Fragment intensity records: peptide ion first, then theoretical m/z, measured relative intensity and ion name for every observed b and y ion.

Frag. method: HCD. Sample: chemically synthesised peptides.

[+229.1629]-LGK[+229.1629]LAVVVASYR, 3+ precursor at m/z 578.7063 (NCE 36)
-----
• [175.119,54] "y1"
• [338.182,5] "y2"
• [343.254,22] "b1"
• [379.270,24] "b3++"
• [400.276,3] "b2"
• [425.214,3] "y3"
• [435.812,26] "b4++"
• [471.331,63] "b5++"
• [496.251,11] "y4"
• [520.865,83] "b6++"
• [570.399,100] "b7++"
• [595.320,18] "y5"
• [619.934,59] "b8++"
• [655.452,48] "b9++"
• [667.922,5] "y10++"
• [694.388,26] "y6"
• [696.432,53] "y11++"
• [698.968,33] "b10++"
• [780.500,12] "b11++"
• [793.457,24] "y7"
• [864.494,23] "y8"
• [870.618,2] "b4"
• [941.655,2] "b5"
• [977.578,13] "y9"
• [1040.723,2] "b6"
• [1139.792,2] "b7"
-----

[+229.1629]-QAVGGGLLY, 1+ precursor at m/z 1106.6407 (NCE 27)
-----
• [358.229,18] "b1"
• [429.266,22] "b2"
• [528.334,54] "b3"
• [585.356,15] "b4"
• [642.377,15] "b5"
• [678.382,2] "y7"
• [699.399,23] "b6"
• [749.419,5] "y8"
• [812.483,76] "b7"
• [925.567,100] "b8"
-----

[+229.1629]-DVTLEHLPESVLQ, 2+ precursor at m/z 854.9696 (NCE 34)
-----
• [147.076,10] "y1"
• [260.160,10] "y2"
• [345.197,7] "b1"
• [444.266,6] "b2"
• [446.261,1] "y4"
• [462.753,100] "b6++"
• [519.295,39] "b7++"
• [545.313,10] "b3"
• [567.821,3] "b8++"
• [632.343,13] "b9++"
• [658.397,12] "b4"
• [672.356,10] "y6"
• [675.859,10] "b10++"
• [725.393,4] "b11++"
• [781.935,4] "b12++"
• [785.440,1] "y7"
• [787.440,48] "b5"
• [924.499,31] "b6"
• [1037.583,20] "b7"
-----

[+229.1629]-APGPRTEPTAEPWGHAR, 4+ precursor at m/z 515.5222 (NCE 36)
-----
• [175.119,32] "y1"
• [192.111,3] "y3++"
• [220.622,4] "y4++"
• [246.156,7] "y2"
• [301.207,22] "b1"
• [313.662,3] "y5++"
• [354.721,3] "b5++"
• [362.188,45] "y6++"
• [383.215,12] "y3"
• [398.260,2] "b2"
• [440.236,79] "y4"
• [455.282,2] "b3"
• [469.766,52] "b7++"
• [518.293,8] "b8++"
• [568.817,57] "b9++"
• [604.335,83] "b10++"
• [626.316,60] "y5"
• [668.857,100] "b11++"
• [723.369,78] "y6"
• [852.411,4] "y7"
• [907.463,5] "b15++"
• [923.448,3] "y8"
-----